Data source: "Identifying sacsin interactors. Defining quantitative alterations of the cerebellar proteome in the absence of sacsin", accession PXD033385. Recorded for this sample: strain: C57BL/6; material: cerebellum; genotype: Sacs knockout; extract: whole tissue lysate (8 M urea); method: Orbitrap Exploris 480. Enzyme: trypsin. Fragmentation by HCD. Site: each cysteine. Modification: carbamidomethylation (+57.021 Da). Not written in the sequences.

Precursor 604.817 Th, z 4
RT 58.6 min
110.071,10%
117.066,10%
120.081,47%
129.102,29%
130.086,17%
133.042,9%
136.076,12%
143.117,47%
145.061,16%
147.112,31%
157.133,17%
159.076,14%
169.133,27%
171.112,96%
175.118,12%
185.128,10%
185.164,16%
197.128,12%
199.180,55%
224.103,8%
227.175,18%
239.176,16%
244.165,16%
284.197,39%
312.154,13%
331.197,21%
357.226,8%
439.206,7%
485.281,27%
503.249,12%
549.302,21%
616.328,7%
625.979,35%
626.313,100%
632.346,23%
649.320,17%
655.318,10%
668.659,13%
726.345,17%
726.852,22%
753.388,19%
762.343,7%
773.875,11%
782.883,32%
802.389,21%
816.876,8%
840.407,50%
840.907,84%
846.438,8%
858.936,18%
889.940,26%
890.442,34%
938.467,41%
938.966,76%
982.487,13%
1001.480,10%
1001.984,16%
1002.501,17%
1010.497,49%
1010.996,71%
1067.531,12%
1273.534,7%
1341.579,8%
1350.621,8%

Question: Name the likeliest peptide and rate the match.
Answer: VALIGSPVDLTYRYDHLGDSPK
Confidence: 99%

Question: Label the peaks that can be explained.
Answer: y1 (147.112); y2 (244.165); y3 (331.197); y5 (503.249); y6 (616.328); y7 (753.388); y12++ (726.345); y13++ (782.883); y14++ (840.407); y15++ (889.940); y16++ (938.467); y16+++ (625.979); y18++ (1010.497); b2 (171.112); b3 (284.197); y1-H2O (129.102); y1-NH3 (130.086); y18-H2O++ (1001.480); y18-NH3++ (1001.984); a2 (143.117); internal PVD (312.154); Imm-H (110.071); Imm-Y (136.076); y12++ iso1 (726.852); y14++ iso1 (840.907); y15++ iso1 (890.442); y16++ iso1 (938.966); y18++ iso1 (1010.996)

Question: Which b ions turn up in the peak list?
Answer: b2 and b3.

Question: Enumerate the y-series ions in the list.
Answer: y1, y2, y3, y5, y6, y7, y12, y13, y14, y15, y16 and y18.